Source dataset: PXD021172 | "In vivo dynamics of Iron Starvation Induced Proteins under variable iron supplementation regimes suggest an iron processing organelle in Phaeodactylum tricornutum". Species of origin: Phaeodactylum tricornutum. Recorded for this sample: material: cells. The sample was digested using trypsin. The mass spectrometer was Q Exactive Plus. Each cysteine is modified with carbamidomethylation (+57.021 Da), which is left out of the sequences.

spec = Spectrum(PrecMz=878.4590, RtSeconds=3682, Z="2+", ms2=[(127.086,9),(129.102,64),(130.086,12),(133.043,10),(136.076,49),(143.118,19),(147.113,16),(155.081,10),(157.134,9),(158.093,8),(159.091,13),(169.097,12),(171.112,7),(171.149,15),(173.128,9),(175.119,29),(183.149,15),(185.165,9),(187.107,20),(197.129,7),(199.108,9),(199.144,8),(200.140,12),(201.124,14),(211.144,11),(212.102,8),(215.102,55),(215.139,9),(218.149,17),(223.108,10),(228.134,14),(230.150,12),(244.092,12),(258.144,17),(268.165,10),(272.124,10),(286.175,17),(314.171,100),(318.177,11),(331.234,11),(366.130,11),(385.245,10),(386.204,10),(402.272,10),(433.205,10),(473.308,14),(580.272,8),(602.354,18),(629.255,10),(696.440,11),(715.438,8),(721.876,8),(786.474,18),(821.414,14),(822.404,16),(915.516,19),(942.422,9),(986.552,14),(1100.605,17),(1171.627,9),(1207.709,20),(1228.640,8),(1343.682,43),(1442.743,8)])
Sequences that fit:
1. VDVVN[+0.9840]GANAEAIEAAIAK [99%]
Modifications: deamidation on N5; Theoretical neutral mass: 1754.9050 Da; Intensity explained: 57%; Neutral mass: 1754.903 Da; Residues whose order the peaks leave open: V1-D2
Interpreted peaks:
y(1)+: 147.113
y(2)+: 218.149
y(3)+: 331.234
y(4)+: 402.272
y(5)+: 473.308
y(6)+: 602.354
y(7)+: 715.438
y(8)+: 786.474
y(9)+: 915.516
y(10)+: 986.552
y(11)+: 1100.605
y(12)+: 1171.627
y(13)+: 1228.640
y(14)+: 1343.682
y(15)+: 1442.743
y(15)++: 721.876
b(2)+: 215.102
b(3)+: 314.171
y(1)-H2O+: 129.102
y(1)-NH3+: 130.086
y(2)-H2O+: 200.140
y(2)-NH3+: 201.124
y(4)-NH3+: 385.245
a(2)+: 187.107
a(3)+: 286.175
internal VV-CO: 171.149
internal VV: 199.144
internal N[+0.9840]GA: 244.092
internal VN[+0.9840]G: 272.124